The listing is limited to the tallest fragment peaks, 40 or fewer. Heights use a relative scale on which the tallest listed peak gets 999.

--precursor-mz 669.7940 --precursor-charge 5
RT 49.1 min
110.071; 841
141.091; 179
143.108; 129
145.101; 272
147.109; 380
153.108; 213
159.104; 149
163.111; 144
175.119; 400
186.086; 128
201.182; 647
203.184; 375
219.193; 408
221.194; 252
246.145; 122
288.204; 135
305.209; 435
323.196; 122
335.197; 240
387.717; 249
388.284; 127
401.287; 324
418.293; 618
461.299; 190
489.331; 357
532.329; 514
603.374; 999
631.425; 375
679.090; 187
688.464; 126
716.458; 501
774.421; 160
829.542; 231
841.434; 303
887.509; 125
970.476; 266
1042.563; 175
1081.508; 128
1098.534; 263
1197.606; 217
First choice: [iTRAQ8plex]-IANLLK[iTRAQ8plex]PDK[iTRAQ8plex]EIVQEGDHMIIR 99%
Intensity explained: 62%; Bonds covered: 16 of 20; Precursor neutral mass: 3343.934 Da; Residues whose order the peaks leave open: P7-E10, G15-D16
Fragment matches:
ion	m/z
y1+	175.119
y2+	288.204
y3+	401.287
y4+	532.329
y5++	335.197
y7+	841.434
y8+	970.476
y9+	1098.534
y10+	1197.606
y15++	1042.563
b1+	418.293
b2+	489.331
b3+	603.374
b4+	716.458
b5+	829.542
b6++	631.425
b10+++	679.090
y9-NH3+	1081.508
a4+	688.464
int(AN)	186.086
int(PDK[iTRAQ8plex]EI)	887.509
immonium H	110.071

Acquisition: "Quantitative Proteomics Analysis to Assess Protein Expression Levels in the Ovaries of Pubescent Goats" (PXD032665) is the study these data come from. organism=Capra hircus. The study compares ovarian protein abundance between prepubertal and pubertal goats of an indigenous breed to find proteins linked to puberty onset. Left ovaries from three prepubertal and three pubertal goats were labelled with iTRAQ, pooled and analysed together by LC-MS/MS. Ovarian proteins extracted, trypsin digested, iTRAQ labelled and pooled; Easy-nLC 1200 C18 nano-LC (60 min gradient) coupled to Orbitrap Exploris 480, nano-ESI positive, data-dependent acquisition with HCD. Sample details: strain: Anhui white goat; material: ovary; itraq mix: prepubertal and pubertal ovaries. Proteins were subjected to digestion with trypsin.